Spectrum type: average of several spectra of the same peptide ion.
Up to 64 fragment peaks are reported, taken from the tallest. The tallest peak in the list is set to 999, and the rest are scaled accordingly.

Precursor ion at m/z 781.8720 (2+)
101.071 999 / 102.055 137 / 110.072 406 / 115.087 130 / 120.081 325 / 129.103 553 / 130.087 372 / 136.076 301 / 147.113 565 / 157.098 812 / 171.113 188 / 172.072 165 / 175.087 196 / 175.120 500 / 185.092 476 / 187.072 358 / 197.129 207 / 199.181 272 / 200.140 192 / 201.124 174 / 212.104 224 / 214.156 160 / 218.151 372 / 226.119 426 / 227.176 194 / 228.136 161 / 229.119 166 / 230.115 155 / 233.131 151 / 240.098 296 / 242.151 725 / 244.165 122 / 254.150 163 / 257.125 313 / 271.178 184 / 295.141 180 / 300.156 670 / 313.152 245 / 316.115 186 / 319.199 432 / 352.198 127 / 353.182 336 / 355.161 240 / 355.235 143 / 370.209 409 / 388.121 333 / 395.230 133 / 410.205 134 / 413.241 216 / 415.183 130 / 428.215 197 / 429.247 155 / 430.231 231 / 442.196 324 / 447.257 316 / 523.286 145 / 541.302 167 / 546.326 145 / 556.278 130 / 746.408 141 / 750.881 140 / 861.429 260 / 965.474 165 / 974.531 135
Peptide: SPQEM(ox)LDEAVQTAK
Estimated confidence: 0.70
Other candidates: SPQEM(ox)IDEAVQTAK 0.30
What each peak is, taking the likeliest candidate:
- imm. Q, 101.071
- a2, 157.098
- int EAV, 300.156
- y1, 147.113
- y1-H2O, 129.103
- b2, 185.092
- y3, 319.199
- y1-NH3, 130.087
- y2, 218.151
- b4, 442.196
- y4, 447.257
- y8, 861.429
- b3, 313.152
- int PQE, 355.161
- y4-NH3, 430.231
- int EAVQ, 428.215
- y2-H2O, 200.140
- int DEA, 316.115
- b3-H2O, 295.141
- y2-NH3, 201.124
- y4-H2O, 429.247
- y5, 546.326
- y7, 746.408
- imm. E, 102.055
- int DEAV, 415.183

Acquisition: The sample originates from Escherichia coli. Peptide fragmentation: HCD.